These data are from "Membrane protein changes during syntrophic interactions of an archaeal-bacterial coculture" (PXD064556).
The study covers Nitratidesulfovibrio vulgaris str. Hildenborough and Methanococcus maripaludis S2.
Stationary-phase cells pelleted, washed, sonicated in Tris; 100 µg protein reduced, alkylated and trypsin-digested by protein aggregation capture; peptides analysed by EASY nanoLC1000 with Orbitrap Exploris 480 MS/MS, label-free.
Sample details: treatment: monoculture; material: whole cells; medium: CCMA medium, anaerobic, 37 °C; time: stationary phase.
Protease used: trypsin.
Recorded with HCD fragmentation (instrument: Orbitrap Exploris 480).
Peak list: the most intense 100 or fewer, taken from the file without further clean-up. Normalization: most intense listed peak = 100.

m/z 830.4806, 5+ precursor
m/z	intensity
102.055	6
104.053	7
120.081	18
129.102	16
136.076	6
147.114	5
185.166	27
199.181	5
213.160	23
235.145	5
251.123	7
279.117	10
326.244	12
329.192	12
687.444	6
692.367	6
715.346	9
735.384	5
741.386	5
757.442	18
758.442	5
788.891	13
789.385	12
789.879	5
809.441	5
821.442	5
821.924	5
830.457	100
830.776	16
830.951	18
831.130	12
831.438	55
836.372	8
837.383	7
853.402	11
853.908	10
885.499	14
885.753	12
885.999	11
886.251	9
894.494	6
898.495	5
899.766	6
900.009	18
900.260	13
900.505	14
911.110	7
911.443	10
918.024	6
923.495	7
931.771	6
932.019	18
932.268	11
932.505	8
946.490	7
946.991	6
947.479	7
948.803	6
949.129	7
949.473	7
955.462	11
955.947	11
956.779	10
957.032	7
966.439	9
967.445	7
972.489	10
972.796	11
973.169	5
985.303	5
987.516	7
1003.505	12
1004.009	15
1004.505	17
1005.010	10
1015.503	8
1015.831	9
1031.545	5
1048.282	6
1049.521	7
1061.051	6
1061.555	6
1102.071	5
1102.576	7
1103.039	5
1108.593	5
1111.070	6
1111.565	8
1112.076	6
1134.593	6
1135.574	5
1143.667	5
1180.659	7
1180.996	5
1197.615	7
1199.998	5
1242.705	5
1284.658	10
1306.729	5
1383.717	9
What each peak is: 147.114 [y1 +K] | 687.444 [y6] | 1143.667 [y10] | 1306.729 [y11 +Y] | 213.160 [b2 +VI] | 326.244 [b3 +L] | 129.102 [y1-H2O] | 185.166 [a2] | 102.055 [E immonium] | 136.076 [Y immonium]
Proposed sequence: VILVGAGPGDEGLITLKGVEAIKNADVIVYDDLIGEKLLK
Conf.: 60%
Measured neutral mass: 4147.367 Da